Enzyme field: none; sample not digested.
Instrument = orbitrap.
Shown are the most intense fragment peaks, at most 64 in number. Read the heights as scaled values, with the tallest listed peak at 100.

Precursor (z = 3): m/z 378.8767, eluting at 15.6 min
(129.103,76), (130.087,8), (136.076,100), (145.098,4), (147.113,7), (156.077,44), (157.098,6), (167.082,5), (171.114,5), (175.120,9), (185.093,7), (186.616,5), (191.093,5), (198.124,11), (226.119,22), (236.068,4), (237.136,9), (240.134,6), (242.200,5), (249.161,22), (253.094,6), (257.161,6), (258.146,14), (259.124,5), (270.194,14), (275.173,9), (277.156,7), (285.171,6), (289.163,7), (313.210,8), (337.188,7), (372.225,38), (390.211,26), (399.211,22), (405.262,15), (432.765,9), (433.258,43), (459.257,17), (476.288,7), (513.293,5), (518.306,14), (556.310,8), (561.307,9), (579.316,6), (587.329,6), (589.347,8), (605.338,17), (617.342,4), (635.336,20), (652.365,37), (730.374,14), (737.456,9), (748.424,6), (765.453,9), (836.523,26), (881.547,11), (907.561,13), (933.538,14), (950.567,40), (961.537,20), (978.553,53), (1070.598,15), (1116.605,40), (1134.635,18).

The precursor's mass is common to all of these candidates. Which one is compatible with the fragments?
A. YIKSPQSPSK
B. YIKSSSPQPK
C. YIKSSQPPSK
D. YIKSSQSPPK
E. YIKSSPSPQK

Option E. For the b and y ions, the match counts are 3 for A, 7 for B, 5 for C, 6 for D and 9 for E.

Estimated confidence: 99%
Peak identities: 136.08 imm(Y), 129.10 y1-H2O, 372.23 y3, 249.16 a2, 459.26 y4, 258.15 y2-NH3, 730.37 y7, 561.31 b5-H2O, 275.17 y2, 556.31 y5, 130.09 y1-NH3, 147.11 y1, 277.16 b2, 257.16 y2-H2O, 579.32 b5, 186.62 y3 2+
Probably mixed in: RIYPSKTNR (3+, m/z 378.88): 175.12 y1, 270.19 b2, 289.16 y2, 390.21 y3, 433.26 b3, 518.31 y4, 605.34 y5, 617.34 b5